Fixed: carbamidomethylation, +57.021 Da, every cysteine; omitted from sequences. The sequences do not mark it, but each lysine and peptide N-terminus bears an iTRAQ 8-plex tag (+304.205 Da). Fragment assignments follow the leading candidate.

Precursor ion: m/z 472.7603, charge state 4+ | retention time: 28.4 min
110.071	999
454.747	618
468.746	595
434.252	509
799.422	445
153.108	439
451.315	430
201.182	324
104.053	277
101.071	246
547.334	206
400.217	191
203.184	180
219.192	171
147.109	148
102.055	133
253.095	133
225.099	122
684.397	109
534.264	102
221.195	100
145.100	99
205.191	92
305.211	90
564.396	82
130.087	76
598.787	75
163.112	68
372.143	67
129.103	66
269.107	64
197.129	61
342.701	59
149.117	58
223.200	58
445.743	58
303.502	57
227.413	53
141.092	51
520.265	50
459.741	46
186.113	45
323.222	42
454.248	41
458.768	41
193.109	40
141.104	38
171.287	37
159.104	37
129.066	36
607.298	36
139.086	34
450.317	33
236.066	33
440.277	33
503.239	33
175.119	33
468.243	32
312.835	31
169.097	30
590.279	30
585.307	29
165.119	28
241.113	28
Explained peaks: y1 = 451.315, y2 = 564.396, b1 = 434.252, b2 = 547.334, b3 = 684.397, b3 2+ = 342.701, b4 = 799.422, b4 2+ = 400.217, b5 2+ = 468.746, b5 3+ = 312.835, b6 2+ = 534.264, b7 2+ = 598.787, b5-H2O 2+ = 459.741, int(HM-CO) = 241.113, int(HM) = 269.107, immonium Q = 101.071, immonium E = 102.055, immonium M = 104.053, immonium H = 110.071, cleaved tag = 305.211
Rank 1: EIHDHMEQLK, probability 99%
Modifications: only the fixed ones
Calculated mass: 1887.0134 Da
Error: -0.7 ppm
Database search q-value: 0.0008
From protein: Nesprin-1 (SYNE1, A0A452EW00)
Organism: Capra hircus
Neutral mass: 1887.012 Da
Residues the ladder does not order: none

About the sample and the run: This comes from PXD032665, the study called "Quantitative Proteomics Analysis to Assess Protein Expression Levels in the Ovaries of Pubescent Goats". The sample originates from Capra hircus. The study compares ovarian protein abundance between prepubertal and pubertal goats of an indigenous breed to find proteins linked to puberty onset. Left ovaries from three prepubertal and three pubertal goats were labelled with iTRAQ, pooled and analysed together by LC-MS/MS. Conditions of this sample: strain: Anhui white goat; material: ovary; itraq mix: prepubertal and pubertal ovaries. The protease here was trypsin. What were the spectra measured on? Q Exactive HF.